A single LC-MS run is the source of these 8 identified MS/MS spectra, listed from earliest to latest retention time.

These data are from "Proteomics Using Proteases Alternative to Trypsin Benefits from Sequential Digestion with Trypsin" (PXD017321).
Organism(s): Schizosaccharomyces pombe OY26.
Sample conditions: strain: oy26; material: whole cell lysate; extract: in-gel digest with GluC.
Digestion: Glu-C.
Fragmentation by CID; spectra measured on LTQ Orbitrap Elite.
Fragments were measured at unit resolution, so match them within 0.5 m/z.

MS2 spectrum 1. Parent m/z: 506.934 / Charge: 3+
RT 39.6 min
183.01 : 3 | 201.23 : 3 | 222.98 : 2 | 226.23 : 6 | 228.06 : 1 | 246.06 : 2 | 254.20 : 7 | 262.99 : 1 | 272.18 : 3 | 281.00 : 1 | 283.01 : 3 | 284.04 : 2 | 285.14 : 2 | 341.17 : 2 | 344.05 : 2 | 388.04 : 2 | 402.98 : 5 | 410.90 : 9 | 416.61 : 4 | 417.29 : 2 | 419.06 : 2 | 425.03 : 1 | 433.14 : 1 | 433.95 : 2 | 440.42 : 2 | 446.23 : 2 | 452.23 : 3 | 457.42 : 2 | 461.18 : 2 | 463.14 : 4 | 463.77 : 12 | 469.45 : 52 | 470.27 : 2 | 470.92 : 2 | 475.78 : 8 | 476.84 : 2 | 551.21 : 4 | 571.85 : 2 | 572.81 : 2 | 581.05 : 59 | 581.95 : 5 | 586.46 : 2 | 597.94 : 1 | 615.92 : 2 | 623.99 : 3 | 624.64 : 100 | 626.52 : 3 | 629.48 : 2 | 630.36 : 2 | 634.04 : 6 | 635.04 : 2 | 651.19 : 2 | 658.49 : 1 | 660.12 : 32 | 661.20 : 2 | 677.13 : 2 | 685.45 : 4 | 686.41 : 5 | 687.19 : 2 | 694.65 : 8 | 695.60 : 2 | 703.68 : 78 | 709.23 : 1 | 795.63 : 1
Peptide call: [+42.0106]-ASASPSSSRRLTKE, probability 0.99
Molecular formula: C61H107N21O24; Calculated mass: 1517.7798 Da
Fragment matches:
| m/z | ion |
|---|---|
| 183.01 | b2-H2O |
| 201.23 | b2 |
| 254.20 | b3-H2O |
| 272.18 | b3 |
| 410.90 | y11-H2O+++ or y11-NH3+++ |
| 469.45 | y13+++ |
| 581.05 | y10++ |
| 624.64 | y11++ |
| 660.12 | y12++ |
| 686.41 | b13++ |
| 694.65 | y13-H2O++ |
| 703.68 | y13++ |

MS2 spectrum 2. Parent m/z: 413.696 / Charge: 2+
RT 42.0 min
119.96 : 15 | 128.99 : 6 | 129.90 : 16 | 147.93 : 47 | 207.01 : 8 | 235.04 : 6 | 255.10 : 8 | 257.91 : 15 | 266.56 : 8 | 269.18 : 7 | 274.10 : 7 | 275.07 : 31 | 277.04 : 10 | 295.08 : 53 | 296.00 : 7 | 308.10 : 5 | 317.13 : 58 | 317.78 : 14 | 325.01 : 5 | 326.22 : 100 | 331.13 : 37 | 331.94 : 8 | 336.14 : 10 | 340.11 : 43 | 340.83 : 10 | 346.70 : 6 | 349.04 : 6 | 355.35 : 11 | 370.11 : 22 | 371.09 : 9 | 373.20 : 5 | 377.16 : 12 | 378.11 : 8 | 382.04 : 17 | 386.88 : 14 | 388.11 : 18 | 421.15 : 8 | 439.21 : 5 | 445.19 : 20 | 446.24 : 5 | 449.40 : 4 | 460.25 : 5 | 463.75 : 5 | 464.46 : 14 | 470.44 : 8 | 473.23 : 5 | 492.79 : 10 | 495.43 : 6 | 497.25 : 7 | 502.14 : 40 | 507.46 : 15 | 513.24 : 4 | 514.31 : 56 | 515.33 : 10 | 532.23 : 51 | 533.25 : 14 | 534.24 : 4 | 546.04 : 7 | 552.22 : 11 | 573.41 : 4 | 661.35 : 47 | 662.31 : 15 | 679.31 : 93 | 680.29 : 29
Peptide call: HHLGSFE, probability 0.99
Molecular formula: C37H51N11O11; Calculated mass: 825.3770 Da
Fragment matches:
| m/z | ion |
|---|---|
| 119.96 | immonium F |
| 147.93 | y1 |
| 275.07 | b2 |
| 277.04 | y2-H2O |
| 295.08 | y2 |
| 340.11 | b6++ |
| 370.11 | b3-H2O |
| 382.04 | y3 |
| 388.11 | b3 |
| 421.15 | y4-H2O |
| 439.21 | y4 |
| 445.19 | b4 |
| 446.24 | b4 isotope |
| 532.23 | b5 |
| 533.25 | b5 isotope |
| 552.22 | y5 |
| 679.31 | b6 |
| 680.29 | b6 isotope |

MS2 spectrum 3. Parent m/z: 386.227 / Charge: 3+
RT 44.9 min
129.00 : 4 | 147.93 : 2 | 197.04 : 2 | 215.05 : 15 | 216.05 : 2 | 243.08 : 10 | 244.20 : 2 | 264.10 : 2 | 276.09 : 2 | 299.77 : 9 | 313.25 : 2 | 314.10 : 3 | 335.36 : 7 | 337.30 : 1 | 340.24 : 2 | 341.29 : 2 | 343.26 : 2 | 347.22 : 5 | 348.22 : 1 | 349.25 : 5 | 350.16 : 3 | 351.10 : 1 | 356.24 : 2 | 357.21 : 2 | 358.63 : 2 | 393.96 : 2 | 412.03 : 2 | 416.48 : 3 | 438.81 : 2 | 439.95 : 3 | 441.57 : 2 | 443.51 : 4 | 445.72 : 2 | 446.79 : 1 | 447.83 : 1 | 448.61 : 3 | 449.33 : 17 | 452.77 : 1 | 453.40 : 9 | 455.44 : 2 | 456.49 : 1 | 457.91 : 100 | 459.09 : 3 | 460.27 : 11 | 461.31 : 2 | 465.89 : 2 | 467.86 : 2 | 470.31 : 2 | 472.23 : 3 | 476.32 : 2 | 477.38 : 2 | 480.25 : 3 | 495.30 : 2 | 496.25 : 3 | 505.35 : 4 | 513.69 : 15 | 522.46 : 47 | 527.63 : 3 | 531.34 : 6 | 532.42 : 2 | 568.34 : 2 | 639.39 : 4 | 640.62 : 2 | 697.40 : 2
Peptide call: LEQRVALAKE, probability 0.99
Molecular formula: C50H89N15O16; Calculated mass: 1155.6612 Da
Fragment matches:
| m/z | ion |
|---|---|
| 147.93 | y1 |
| 215.05 | a2 |
| 243.08 | b2 |
| 276.09 | y2 |
| 299.77 | y8-H2O+++ |
| 347.22 | y3 |
| 349.25 | b6++ |
| 393.96 | y7++ |
| 457.91 | y8++ |
| 460.27 | y4 |
| 461.31 | y4 isotope |
| 505.35 | b9++ |
| 513.69 | y9-H2O++ or y9-NH3++ |
| 522.46 | y9++ |
| 531.34 | y5 |
| 532.42 | y5 isotope |

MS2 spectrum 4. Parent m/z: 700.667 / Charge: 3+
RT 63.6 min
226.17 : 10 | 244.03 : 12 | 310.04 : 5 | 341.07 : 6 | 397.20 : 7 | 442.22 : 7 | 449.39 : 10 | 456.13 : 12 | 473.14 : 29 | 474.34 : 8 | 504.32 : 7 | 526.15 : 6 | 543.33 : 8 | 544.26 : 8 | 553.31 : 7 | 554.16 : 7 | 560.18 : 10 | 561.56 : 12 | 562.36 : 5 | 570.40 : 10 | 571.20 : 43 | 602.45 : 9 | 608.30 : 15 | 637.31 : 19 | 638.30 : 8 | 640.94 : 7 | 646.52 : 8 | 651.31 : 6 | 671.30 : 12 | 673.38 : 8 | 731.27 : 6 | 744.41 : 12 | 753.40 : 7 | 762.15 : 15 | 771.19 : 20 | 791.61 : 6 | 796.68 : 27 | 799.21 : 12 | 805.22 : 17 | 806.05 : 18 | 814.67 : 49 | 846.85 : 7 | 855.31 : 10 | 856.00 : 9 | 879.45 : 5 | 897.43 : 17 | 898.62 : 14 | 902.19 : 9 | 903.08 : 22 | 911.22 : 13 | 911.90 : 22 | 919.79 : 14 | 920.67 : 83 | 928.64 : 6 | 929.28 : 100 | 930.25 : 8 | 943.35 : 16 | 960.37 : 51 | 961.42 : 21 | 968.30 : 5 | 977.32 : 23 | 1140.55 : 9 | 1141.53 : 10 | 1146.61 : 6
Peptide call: NEPYPKPQSVPTTTSPNNE, probability 0.99
Molecular formula: C90H138N24O34; Calculated mass: 2098.9807 Da
Fragment matches:
| m/z | ion |
|---|---|
| 244.03 | b2 |
| 341.07 | b3 |
| 456.13 | y4-NH3 |
| 473.14 | y4 |
| 504.32 | b4 |
| 560.18 | y5 |
| 571.20 | b10++ |
| 762.15 | y7 |
| 771.19 | b14++ |
| 799.21 | y15++ |
| 814.67 | b15++ |
| 919.79 | b17++ or y17-H2O++ |
| 929.28 | y17++ |
| 960.37 | y9 |
| 961.42 | y9 isotope |
| 977.32 | b18++ |
| 1140.55 | b10 |
| 1146.61 | y11 |

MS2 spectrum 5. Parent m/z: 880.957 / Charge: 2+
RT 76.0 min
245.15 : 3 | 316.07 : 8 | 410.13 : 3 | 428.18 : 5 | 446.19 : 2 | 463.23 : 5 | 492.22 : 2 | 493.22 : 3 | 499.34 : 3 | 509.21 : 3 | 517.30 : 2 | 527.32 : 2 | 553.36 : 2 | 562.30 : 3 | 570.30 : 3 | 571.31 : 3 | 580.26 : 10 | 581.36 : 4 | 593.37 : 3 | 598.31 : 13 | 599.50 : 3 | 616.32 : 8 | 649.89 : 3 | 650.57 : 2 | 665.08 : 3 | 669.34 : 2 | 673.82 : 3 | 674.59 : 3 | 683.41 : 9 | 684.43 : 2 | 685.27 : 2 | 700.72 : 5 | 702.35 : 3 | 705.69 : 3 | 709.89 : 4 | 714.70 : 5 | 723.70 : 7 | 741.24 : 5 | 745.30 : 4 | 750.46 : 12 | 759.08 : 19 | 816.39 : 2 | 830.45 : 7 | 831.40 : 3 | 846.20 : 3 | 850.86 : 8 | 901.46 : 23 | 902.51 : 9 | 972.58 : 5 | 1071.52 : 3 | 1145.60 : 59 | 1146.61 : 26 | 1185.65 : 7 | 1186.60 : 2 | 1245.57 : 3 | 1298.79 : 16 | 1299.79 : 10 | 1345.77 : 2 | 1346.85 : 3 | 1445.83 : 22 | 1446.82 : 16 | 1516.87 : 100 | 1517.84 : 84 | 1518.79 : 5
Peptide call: AVASSTVPSKEQIFAPE, probability 0.90
Molecular formula: C78H125N19O27; Calculated mass: 1759.8992 Da
Fragment matches:
| m/z | ion |
|---|---|
| 245.15 | y2 |
| 316.07 | y3 |
| 446.19 | y4-NH3 |
| 463.23 | y4 |
| 499.34 | b6-H2O |
| 517.30 | b6 |
| 598.31 | b7-H2O |
| 599.50 | b7-H2O isotope |
| 616.32 | b7 |
| 759.08 | b15++ |
| 816.39 | y7-NH3 |
| 1145.60 | y10 |
| 1146.61 | y10 isotope |
| 1185.65 | b12 |
| 1186.60 | b12 isotope |
| 1298.79 | b13 |
| 1299.79 | b13 isotope |
| 1345.77 | y12 |
| 1445.83 | b14 |
| 1446.82 | b14 isotope |
| 1516.87 | b15 |
| 1517.84 | b15 isotope |

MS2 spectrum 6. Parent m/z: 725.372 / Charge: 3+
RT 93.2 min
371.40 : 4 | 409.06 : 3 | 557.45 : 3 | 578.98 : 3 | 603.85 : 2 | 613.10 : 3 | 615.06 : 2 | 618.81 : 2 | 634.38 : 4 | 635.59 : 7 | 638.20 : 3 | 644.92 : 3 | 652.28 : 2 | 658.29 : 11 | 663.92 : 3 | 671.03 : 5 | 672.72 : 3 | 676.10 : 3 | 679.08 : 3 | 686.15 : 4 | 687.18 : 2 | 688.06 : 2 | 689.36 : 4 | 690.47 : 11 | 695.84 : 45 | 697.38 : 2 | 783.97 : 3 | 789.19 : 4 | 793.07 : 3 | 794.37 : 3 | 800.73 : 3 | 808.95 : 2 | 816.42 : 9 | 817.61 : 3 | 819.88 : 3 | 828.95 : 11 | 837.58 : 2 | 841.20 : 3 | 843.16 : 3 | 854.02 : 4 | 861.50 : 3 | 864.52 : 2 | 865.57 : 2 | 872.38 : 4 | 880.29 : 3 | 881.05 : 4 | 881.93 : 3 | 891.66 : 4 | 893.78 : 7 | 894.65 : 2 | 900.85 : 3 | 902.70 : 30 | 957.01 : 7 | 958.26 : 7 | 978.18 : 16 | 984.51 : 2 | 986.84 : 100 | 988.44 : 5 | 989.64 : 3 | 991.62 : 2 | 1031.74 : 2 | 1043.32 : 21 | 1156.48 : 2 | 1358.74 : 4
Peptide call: TASKTQQAPPTLSETDFPALA, probability 0.90
Molecular formula: C95H152N24O34; Calculated mass: 2173.0903 Da
Fragment matches:
| m/z | ion |
|---|---|
| 613.10 | b12++ |
| 695.84 | b20+++ |
| 816.42 | b8 |
| 817.61 | b8 isotope |
| 828.95 | b16++ |
| 902.70 | b17++ |
| 958.26 | y18++ |
| 986.84 | b19++ |
| 1043.32 | b20++ |
| 1358.74 | y13 |

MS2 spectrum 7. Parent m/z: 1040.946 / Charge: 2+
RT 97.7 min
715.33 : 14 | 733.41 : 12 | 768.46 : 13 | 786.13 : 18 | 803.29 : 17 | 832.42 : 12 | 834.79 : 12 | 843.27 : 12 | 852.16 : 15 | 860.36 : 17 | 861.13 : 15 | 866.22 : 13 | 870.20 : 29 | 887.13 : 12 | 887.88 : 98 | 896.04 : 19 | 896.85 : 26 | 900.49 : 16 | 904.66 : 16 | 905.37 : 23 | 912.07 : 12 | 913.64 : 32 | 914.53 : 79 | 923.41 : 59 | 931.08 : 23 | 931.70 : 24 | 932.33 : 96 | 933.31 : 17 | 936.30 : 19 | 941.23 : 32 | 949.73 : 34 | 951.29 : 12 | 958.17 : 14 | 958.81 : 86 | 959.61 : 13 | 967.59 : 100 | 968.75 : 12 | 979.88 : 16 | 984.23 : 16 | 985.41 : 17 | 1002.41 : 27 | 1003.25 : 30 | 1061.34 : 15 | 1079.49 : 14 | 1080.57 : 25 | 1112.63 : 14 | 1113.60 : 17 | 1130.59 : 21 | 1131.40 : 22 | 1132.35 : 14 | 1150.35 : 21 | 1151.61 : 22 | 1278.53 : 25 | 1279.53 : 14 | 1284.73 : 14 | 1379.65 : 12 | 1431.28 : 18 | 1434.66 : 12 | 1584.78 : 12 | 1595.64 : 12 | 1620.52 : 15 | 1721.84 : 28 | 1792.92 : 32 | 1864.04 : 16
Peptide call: GAGDWNTTGAAQTSDWTAAAE, probability 0.90
Molecular formula: C87H125N25O35; Calculated mass: 2079.8770 Da
Fragment matches:
| m/z | ion |
|---|---|
| 803.29 | b8 |
| 832.42 | a9 or y8-H2O |
| 843.27 | b9-NH3 |
| 860.36 | b9 |
| 951.29 | y9 |
| 985.41 | b11-NH3 |
| 1002.41 | b11 |
| 1061.34 | y10-H2O |
| 1079.49 | y10 |
| 1130.59 | b12 |
| 1150.35 | y11 |
| 1278.53 | y13 |
| 1279.53 | y13 isotope |
| 1379.65 | y14 |

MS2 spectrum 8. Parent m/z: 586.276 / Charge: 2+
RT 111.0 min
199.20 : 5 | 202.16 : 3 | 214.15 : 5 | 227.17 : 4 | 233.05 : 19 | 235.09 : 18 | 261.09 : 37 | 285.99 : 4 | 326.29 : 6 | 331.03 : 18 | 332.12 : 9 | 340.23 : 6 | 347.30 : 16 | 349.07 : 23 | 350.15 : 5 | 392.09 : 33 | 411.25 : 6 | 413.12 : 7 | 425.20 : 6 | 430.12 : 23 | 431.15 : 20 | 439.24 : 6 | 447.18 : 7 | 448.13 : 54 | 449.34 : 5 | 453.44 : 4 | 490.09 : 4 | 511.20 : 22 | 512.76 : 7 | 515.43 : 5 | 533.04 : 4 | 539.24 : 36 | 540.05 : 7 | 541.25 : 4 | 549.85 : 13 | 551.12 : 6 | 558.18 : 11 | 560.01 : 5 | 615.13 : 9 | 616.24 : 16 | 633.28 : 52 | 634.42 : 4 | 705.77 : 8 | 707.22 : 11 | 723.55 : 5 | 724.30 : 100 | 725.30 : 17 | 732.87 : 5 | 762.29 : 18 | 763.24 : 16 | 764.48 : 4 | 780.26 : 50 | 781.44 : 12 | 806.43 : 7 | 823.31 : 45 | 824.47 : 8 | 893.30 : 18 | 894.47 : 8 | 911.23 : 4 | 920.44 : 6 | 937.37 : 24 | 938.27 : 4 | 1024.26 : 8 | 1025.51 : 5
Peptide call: LFMFGQVNSE, probability 0.99
Molecular formula: C53H78N12O16S; Calculated mass: 1170.5379 Da
Fragment matches:
| m/z | ion |
|---|---|
| 233.05 | a2 |
| 235.09 | y2 |
| 261.09 | b2 |
| 331.03 | y3-H2O |
| 349.07 | y3 |
| 350.15 | y3 isotope |
| 392.09 | b3 |
| 430.12 | y4-H2O |
| 448.13 | y4 |
| 511.20 | a4 |
| 539.24 | b4 |
| 540.05 | b4 isotope |
| 558.18 | y5-H2O |
| 615.13 | y6-H2O |
| 616.24 | y6-NH3 |
| 633.28 | y6 |
| 634.42 | y6 isotope |
| 707.22 | b6-NH3 |
| 724.30 | b6 |
| 725.30 | b6 isotope |
| 762.29 | y7-H2O |
| 780.26 | y7 |
| 781.44 | y7 isotope |
| 806.43 | b7-NH3 |
| 823.31 | b7 |
| 824.47 | b7 isotope |
| 893.30 | y8-H2O |
| 894.47 | y8-H2O isotope |
| 920.44 | b8-NH3 |
| 937.37 | b8 |
| 938.27 | b8 isotope |